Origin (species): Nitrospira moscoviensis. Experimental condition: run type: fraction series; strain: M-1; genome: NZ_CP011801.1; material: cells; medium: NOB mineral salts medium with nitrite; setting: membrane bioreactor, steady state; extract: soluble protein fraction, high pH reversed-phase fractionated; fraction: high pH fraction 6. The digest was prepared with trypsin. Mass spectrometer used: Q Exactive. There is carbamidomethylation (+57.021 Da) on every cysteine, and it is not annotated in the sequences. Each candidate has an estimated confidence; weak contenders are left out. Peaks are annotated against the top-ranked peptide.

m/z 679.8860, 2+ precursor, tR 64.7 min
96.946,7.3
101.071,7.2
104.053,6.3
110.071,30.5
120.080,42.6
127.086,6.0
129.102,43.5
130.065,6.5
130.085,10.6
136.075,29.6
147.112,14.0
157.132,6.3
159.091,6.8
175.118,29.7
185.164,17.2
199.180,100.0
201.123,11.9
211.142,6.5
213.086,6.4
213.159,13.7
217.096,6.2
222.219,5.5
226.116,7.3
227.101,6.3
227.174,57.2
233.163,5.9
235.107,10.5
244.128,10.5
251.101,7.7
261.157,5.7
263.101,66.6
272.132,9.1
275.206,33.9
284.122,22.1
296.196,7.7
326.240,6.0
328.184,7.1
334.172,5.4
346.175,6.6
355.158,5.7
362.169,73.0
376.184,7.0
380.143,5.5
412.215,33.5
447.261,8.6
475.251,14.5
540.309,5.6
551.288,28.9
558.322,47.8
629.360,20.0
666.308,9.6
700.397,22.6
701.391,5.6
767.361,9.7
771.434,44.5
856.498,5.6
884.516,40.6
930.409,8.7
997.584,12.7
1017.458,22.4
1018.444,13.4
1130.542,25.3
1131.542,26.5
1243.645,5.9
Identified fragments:
b(3)	362.169
b(2)	263.101
y(5)	558.322
y(8)	771.434
y(1)-H2O	129.102
imm. F	120.080
y(9)	884.516
y(2)	275.206
int. PADK	412.215
y(7)	700.397
int. PAD	284.122
y(6)	629.360
b(4)	475.251
y(1)	147.112
y(1)-NH3	130.085
a(2)	235.107
a(4)	447.261
int. DVI	328.184
int. VIL	326.240
int. APAD	355.158
y(5)-H2O	540.309
a(3)	334.172
Best candidate: FDVILAAAPADKK
Estimated confidence: 0.99
Molecular formula: C63H103N15O18
Calculated monoisotopic mass: 1357.7606 Da
Error: -2.3 ppm
Matched intensity: 48%
Bond coverage: 9 of 12
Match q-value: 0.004
Protein: Multifunctional fusion protein (rplJL, A0A0K2G9H7)
Residues: 245-257
Species: Nitrospira moscoviensis
Termini: one end was not made by the enzyme
Order not shown by the fragments: F1-D2, P9-D11